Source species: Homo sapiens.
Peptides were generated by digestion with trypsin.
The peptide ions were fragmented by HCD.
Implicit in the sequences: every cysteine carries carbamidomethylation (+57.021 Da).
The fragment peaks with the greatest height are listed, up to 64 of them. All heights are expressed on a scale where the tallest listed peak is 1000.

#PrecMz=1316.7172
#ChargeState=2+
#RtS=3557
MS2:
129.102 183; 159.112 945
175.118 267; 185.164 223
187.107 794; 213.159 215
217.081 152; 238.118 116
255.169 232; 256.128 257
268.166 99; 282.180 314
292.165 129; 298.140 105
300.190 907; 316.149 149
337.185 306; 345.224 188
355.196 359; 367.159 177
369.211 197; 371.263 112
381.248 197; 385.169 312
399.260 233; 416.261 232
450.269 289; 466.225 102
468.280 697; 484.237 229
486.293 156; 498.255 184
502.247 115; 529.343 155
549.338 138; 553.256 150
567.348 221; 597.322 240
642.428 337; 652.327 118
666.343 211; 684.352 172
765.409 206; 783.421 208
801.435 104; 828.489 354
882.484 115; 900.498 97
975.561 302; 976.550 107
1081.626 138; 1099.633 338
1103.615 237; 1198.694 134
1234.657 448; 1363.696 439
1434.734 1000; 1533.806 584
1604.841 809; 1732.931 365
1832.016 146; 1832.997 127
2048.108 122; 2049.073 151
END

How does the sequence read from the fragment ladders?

Neutral mass 2631.420 Da (precursor m/z 1316.7172, 2+).

y ions read from the C-terminal end; the starting point is water plus a proton (19.018):
y1 175.118: +156.100 = R
y3 345.224: +170.106 = a gap, perhaps A + V, or G + L/I
y4 416.261: +71.037 = A
y5 529.343: +113.082 = L/I
y6 642.428: +113.085 = L/I
y(n) 828.489: +186.061 = a gap, perhaps W, or A + D, or E + G
y(n) 975.561: +147.072 = F
y(n) 1103.615: +128.054 = Q
y(n) 1234.657: +131.042 = M
y(n) 1363.696: +129.039 = E
y(n) 1434.734: +71.038 = A
y(n) 1533.806: +99.072 = V
y(n) 1604.841: +71.035 = A
y(n) 1732.931: +128.090 = K
y(n) 1832.016: +99.085 = V
Last y -> MH+ (whole peptide): 800.41 = a gap of unknown composition

From a start of one proton (1.007), the b ions read from the N-terminal end:
b2 187.107: +186.100 = a gap, perhaps S + V
b3 300.190: +113.083 = L/I
b4 399.260: +99.070 = V
b5 486.293: +87.033 = S
b(n) 801.435: +315.142 = a gap of unknown composition
b(n) 900.498: +99.063 = V
b(n) 1099.633: +199.135 = a gap, perhaps A + K
b(n) 1198.694: +99.061 = V

Result: {186.100}LVS{315.142}VKAVAEMQF{186.061}LLA{170.106}R, incomplete where a mass is shown. L stands for leucine or isoleucine, which have the same mass.

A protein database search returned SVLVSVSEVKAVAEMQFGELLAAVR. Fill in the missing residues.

The gap of 186.100 is SV, calculated 186.100.
The gap of 315.142 is VSE, calculated 315.143.
The gap of 186.061 is GE, calculated 186.064.
The gap of 170.106 is AV, calculated 170.106.
Its calculated mass is 2631.431 Da, and the precursor gives 2631.420.

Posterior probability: 99%
Peak annotations:
a2	159.112
y1	175.118
VL-CO internal	185.164
b2	187.107
VL internal	213.159
SE internal	217.081
b3-H2O	282.180
VSE-H2O internal	298.140
b3	300.190
VSE internal	316.149
y3	345.224
a4	371.263
b4-H2O	381.248
b4	399.260
y4	416.261
b5-H2O	468.280
b5	486.293
y5	529.343
b6-H2O	567.348
y6	642.428
b15++	765.409
b8-H2O	783.421
b8	801.435
y8	828.489
b9-H2O	882.484
b9	900.498
y9	975.561
b11-H2O	1081.626
b11	1099.633
y10	1103.615
b12	1198.694
y11	1234.657
y12	1363.696
y13	1434.734
y14	1533.806
y15	1604.841
y16	1732.931
y17	1832.016